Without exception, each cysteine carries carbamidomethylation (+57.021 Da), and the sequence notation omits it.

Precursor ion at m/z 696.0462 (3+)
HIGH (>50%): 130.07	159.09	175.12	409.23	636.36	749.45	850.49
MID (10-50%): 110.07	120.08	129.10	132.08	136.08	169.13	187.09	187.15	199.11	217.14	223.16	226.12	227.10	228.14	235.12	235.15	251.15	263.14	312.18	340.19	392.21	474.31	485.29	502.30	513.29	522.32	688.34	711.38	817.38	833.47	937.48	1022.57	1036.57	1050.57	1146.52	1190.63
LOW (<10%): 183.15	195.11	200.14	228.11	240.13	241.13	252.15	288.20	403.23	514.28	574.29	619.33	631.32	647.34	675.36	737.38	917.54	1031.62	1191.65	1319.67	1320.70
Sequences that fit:
* YVLHPTPELWTLNLPHR [99%]
Formula: C99H148N26O24
Precursor mass error: +0.4 ppm
Explained intensity: 68%
Backbone bonds with an ion: 12 of 16
Protein match: tRNA (adenine(58)-N(1))-methyltransferase catalytic subunit TRMT61A (TRMT61A, Q96FX7)
Position in protein: 67-83
Taxon: Homo sapiens
Measured neutral mass: 2085.117 Da
Labelled peaks:
  175.12 y1
  312.18 y2
  409.23 y3
  522.32 y4
  636.36 y5
  749.45 y6
  850.49 y7
  1036.57 y8
  263.14 b2
  513.29 b4
  711.38 b6
  937.48 b8
  1050.57 b9
  392.21 y3-NH3
  619.33 y5-NH3
  833.47 y7-NH3
  235.15 a2
  1022.57 a9
  199.11 int(PT)
  200.14 int(LN-CO)
  223.16 int(LH-CO)
  227.10 int(PE)
  228.14 int(LN)
  235.12 int(HP)
  251.15 int(LH)
  340.19 int(PEL)
  110.07 imm H
  136.08 imm Y
  159.09 imm W

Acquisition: Biological source: Homo sapiens. The technique used to fragment the peptides was HCD.